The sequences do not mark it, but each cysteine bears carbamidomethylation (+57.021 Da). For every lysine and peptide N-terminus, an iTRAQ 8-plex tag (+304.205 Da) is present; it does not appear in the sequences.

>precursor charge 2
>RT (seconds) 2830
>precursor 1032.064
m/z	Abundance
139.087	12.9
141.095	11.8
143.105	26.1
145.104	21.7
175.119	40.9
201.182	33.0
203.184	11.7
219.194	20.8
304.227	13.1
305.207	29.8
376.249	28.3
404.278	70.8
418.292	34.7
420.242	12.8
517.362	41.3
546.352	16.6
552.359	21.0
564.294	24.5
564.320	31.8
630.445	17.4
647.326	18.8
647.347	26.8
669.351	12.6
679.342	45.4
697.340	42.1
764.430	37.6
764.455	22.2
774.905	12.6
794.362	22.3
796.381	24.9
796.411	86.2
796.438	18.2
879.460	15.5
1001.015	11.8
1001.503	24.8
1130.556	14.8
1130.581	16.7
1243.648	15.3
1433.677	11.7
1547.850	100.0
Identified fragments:
175.119: y1 +R
647.347: y6
1433.677: y14
404.278: b1 +V
517.362: b2 +L
630.445: b3 +L
Hits:
1) VLLAEALETGDLSGQSR: good
Mods: only the fixed ones
Molecular formula: C81[13C]7H151N24[15N]O31
Calculated mass: 2062.1213 Da
Explained intensity: 19%
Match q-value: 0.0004
Taxon: Felis catus

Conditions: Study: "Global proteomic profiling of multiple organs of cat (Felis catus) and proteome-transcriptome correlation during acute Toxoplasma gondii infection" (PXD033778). The sample analysed here came from Felis catus. The proteins underwent trypsin digestion. Measured on TripleTOF 5600.